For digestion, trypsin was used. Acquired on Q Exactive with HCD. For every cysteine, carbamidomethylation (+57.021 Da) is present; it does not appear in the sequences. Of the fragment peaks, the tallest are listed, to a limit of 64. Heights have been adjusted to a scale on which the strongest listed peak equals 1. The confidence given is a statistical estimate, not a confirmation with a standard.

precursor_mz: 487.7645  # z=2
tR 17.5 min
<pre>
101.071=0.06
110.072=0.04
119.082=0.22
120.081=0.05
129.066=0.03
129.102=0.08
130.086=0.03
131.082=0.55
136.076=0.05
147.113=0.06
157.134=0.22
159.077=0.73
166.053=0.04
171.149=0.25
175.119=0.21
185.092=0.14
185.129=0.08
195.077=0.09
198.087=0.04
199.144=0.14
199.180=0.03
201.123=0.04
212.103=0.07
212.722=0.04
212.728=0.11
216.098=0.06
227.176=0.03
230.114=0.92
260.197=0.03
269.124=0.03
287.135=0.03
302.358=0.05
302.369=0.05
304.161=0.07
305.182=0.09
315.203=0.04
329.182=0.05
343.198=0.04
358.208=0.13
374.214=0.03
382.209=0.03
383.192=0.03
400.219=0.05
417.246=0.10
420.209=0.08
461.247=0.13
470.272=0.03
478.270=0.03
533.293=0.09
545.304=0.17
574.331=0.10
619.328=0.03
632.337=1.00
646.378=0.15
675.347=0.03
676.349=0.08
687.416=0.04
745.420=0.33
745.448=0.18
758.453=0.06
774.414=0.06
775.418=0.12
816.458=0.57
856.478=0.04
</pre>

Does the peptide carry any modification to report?
No modification to report.

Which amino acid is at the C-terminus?
R, that is, arginine.

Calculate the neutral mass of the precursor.
Applying (m/z − 1.00728) × 2 yields 973.514 Da.

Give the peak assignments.
- 101.071: imm. Q
- 131.082: a2
- 157.134: int. AL-CO
- 159.077: b2
- 175.119: y1
- 185.129: int. AL
- 198.087: int. SQ-H2O
- 201.123: int. LS
- 212.103: b3-H2O
- 216.098: int. SQ
- 230.114: b3
- 287.135: y2-NH3
- 304.161: y2
- 315.203: a4
- 329.182: int. LSQ
- 343.198: b4
- 400.219: y3-NH3
- 417.246: y3
- 545.304: y4
- 632.337: y5
- 745.420: y6
- 816.458: y7

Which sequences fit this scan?
SAALSQIER
Assignment confidence: very likely

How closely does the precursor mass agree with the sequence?
Taking 487.7669 as the calculated m/z, the error equals -4.9 ppm.